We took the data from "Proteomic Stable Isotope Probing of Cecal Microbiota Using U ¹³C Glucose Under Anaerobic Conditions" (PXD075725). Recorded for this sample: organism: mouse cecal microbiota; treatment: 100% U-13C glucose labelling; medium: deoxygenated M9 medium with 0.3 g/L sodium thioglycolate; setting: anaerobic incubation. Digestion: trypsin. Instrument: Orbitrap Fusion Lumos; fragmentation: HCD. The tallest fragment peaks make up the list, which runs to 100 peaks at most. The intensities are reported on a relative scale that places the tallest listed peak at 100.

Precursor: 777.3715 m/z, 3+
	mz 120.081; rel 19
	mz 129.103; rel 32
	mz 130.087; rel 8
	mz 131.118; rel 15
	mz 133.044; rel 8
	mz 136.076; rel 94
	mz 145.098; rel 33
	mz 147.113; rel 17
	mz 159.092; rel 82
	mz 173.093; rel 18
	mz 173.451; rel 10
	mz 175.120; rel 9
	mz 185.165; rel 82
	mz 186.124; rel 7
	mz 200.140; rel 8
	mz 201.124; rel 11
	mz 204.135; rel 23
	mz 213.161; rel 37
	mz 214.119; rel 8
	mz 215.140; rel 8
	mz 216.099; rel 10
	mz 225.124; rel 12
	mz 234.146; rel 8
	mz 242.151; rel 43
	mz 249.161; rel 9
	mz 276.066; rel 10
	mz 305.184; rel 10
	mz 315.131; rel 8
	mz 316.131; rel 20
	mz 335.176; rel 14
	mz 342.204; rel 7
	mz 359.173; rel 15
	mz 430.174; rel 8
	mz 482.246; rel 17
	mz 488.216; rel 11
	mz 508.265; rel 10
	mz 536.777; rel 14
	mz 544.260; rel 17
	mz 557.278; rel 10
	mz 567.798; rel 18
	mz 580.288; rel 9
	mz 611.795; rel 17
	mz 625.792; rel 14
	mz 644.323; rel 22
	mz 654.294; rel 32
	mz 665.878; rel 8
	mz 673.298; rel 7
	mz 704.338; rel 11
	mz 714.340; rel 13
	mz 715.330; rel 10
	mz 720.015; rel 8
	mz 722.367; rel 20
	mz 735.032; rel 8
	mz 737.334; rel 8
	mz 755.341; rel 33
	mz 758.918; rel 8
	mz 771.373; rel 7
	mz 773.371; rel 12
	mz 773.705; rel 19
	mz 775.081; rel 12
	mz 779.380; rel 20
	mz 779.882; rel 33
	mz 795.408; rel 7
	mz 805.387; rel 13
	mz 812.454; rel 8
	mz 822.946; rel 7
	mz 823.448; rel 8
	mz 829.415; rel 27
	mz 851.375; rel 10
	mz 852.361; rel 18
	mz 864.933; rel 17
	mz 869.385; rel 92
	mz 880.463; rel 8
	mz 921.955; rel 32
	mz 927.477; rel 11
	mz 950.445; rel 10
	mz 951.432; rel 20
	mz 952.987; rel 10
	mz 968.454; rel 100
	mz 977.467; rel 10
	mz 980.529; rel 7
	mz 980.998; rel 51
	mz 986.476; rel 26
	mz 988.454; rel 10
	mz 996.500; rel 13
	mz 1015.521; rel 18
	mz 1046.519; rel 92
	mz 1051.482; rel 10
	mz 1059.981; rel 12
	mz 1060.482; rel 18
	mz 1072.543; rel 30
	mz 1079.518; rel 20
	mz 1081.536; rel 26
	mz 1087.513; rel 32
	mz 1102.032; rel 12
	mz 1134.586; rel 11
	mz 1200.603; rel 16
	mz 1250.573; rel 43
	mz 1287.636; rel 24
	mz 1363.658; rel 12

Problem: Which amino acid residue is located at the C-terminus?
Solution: Lysine, K.

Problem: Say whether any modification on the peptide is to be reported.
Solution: Yes (deamidation on N8).

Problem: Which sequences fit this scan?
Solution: TAWENAVN[Deamidated]GVSGAGPITHFDASK
Assignment confidence: confident, 98%

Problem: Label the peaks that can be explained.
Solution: b8-H2O 869.385; Imm-W 159.092; a2 145.098; y16++ 779.882; b7-NH3 755.341; y1-H2O 129.103; y19++ 921.955; y10 1072.543; y17++ 829.415; y20++ 986.476; y13 1287.636; y13++ 644.323; y15++ 722.367; y21++ 1079.518; Imm-F 120.081; y9 1015.521; b2 173.093; y1 147.113; y18++ 864.933; y12 1200.603; b3 359.173; y10++ 536.777; y7 805.387; b4 488.216; y6 704.338; y9++ 508.265; SGA internal 216.099; y20-H2O++ 977.467; y3 305.184; y21+++ 720.015; ENA internal 315.131; y2 234.146; y1-NH3 130.087; WEN internal 430.174; b6 673.298; prec-H2O+++ 771.373